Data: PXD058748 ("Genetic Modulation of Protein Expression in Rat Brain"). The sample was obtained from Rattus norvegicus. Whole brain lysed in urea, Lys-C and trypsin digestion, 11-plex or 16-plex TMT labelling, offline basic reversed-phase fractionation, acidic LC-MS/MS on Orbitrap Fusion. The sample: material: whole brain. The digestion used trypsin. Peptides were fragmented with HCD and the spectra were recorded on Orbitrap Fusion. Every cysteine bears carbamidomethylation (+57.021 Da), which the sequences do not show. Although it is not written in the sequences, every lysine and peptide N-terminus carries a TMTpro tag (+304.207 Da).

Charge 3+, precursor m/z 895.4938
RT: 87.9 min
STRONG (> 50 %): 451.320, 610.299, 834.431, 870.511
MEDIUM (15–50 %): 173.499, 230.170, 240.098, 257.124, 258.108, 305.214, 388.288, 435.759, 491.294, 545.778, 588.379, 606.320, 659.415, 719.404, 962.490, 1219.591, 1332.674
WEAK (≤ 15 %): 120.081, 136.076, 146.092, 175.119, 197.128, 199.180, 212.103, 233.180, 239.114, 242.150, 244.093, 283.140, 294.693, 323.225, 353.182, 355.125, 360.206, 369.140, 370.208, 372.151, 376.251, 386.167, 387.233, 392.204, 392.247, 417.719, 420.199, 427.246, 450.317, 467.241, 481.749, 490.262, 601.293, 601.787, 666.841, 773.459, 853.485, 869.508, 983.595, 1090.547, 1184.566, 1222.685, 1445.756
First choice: WDLDQQELIQQIPNAHK, probability 0.99
Elemental formula: C108[13C]14H192N28[15N]4O35; Mass error: +0.6 ppm; Explained intensity: 72%; Cleavages seen: 15 of 16; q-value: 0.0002; Protein match: Kinesin-like protein KIF21B (Kif21b, F1M5N7); Organism: Rattus norvegicus; Neutral mass: 2683.460 Da; Stretches of unproven order: none
Ion assignments:
212.103  internal-PN
240.098  internal-QE-H2O
242.150  internal-IQ
244.093  internal-DQ
257.124  internal-QQ
258.108  internal-QE
283.140  internal-PNA
294.693  y2^2+
305.214  cleaved tag
370.208  internal-IQQ
372.151  internal-DQQ
386.167  internal-QQE
387.233  y4^2+
420.199  internal-PNAH
427.246  y5-NH3^2+
435.759  y5^2+
451.320  y1
491.294  b1
588.379  y2
606.320  b2
659.415  y3
719.404  b3
773.459  y4
834.431  b4
853.485  y5-NH3
870.511  y5
962.490  b5
983.595  y6
1090.547  b6
1219.591  b7
1222.685  y8-NH3
1332.674  b8
1445.756  b9